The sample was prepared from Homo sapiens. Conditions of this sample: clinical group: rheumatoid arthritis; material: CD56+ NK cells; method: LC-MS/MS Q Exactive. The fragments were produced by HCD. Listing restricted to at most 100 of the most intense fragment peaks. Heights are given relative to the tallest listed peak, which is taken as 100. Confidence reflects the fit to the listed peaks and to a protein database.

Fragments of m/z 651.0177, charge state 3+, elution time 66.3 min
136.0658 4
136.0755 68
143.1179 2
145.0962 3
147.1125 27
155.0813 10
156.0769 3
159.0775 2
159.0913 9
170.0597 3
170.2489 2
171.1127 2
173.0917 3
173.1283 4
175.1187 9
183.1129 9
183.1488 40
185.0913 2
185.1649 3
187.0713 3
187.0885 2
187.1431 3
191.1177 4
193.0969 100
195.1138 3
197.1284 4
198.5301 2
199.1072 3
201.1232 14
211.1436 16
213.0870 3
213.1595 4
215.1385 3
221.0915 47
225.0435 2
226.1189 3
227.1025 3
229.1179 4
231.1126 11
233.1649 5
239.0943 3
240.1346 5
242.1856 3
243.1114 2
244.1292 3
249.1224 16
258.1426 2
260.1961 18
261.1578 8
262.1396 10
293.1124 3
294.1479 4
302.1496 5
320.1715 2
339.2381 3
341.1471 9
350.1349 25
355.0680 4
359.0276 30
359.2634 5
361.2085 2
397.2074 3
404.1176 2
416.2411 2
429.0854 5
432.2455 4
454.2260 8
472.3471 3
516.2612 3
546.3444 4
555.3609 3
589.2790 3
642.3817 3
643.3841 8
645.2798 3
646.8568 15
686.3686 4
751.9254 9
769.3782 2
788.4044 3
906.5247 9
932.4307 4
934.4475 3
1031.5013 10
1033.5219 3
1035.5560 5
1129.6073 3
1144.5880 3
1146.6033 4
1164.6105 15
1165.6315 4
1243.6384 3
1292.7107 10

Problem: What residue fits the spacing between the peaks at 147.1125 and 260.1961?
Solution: The step is 113.0836; leucine or isoleucine (L/I) has residue mass 113.0841 and matches it.

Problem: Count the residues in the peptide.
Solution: 17 amino acid residues.

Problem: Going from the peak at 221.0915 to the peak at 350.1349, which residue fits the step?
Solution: Observed 129.0434, residue mass 129.0426, matched to glutamate (E).

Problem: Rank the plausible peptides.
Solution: GYEVPIKEEGDYVLVLK
P(correct): 99%
Could also be: none in contention

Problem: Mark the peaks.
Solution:
193.0969 → a2
136.0755 → Y immonium
221.0915 → b2
183.1488 → internal PI-CO
147.1125 → y1
350.1349 → b3
260.1961 → y2
211.1436 → internal PI
1164.6105 → y10
646.8568 → y11^2+
201.1232 → internal EV-CO
1292.7107 → y11
906.5247 → y8
751.9254 → y13^2+
240.1346 → internal KE-H2O
359.2634 → y3
1146.6033 → y10-H2O
229.1179 → internal EV
197.1284 → internal VP
213.1595 → internal VL
472.3471 → y4
339.2381 → internal PIK
293.1124 → internal YE
185.1649 → internal VL-CO
187.0713 → internal EG
242.1856 → y2-H2O
159.0775 → internal EG-CO
258.1426 → internal KE

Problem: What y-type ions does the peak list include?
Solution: y1, y2, y3, y4, y8, y10, y11 and y13.

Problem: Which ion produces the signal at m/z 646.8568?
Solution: It is y11^2+ at m/z 646.8568: the last 11 residues (KEEGDYVLVLK), charge 2+.

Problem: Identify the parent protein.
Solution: Malectin (MLEC, Q14165), residues 110 to 126.

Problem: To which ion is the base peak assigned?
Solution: m/z: 193.0969 | Ion: a2 | Description: the first 2 residues (GY), charge 1+, minus CO